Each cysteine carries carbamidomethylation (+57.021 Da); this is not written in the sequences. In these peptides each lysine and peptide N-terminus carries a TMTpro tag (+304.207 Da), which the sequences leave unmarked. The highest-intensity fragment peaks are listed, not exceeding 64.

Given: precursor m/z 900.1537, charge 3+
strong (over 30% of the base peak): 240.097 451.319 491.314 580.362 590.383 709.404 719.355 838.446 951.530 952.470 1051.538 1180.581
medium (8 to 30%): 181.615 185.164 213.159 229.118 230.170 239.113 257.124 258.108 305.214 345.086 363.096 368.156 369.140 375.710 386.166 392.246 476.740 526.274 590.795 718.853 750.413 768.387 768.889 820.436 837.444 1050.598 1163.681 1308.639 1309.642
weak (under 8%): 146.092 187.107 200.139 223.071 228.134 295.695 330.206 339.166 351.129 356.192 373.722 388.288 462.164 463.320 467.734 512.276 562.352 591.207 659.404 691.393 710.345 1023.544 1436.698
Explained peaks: 952.47: b6 | 590.38: b3 | 1051.54: b7 | 1180.58: b8 | 838.45: y4 | 451.32: y1 | 240.10: internal EQ-H2O | 951.53: y5 | 491.31: b2 | 580.36: y2 | 709.40: y3 | 750.41: b4 | 257.12: internal QQ | 1050.60: y6 | 363.10: internal CSD | 1163.68: y7 | 1309.64: b9 iso1 | 258.11: internal EQ | 1308.64: b9 | 837.44: b5 | 392.25: b1 | 213.16: internal VI | 368.16: internal EQQ-H2O | 820.44: y4-H2O | 185.16: internal VI-CO | 386.17: internal EQQ | 305.21: tag ion | 345.09: internal CSD-H2O | 229.12: internal VE | 691.39: y3-H2O | 462.16: internal VCSD | 228.13: internal QV | 200.14: internal QV-CO | 1023.54: a7 | 1436.70: b10 | 562.35: y2-H2O | 463.32: a2 | 356.19: internal QQV
Possible sequences: {"SVVCSDVEQQVIVIEEEK": "99%"}
Modified residues: only the fixed ones | Formula: C104[13C]14H198N24[15N]4O40S | Calculated mass: 2697.4392 Da | Bond coverage: 17 of 17 | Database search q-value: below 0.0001 | Protein match: Probable ATP-dependent RNA helicase DDX46 (DDX46, Q7L014) | Taxon: Homo sapiens | Observed mass: 2697.439 Da

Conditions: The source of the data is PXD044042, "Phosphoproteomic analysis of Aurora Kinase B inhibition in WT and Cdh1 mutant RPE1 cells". The sample material stems from Homo sapiens. Sample details: strain: RPE1; material: cells; tmt mix: wild type and Cdh1 mutant, barasertib and untreated. Proteolytic enzyme: trypsin. Acquisition details: instrument Orbitrap Eclipse, fragmentation HCD.